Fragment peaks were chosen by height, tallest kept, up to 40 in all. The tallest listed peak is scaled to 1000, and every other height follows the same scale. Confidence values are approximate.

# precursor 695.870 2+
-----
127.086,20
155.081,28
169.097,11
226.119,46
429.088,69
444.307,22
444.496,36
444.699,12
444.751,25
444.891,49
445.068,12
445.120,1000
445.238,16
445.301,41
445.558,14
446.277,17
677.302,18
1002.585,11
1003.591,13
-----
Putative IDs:
#1 GPAYGLSAEVK[+57.0215]NK (prob. 0.30)
Observed mass: 1389.725 Da
Fragment matches:
226.119 b(3)
155.081 b(2)
127.086 a(2)
446.277 y(3)

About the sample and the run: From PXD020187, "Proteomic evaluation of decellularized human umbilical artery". This one is from Homo sapiens. Recorded for this sample: material: umbilical artery; treatment: native (not decellularized). Proteolysis was carried out with trypsin. Acquisition details: instrument LTQ, fragmentation HCD.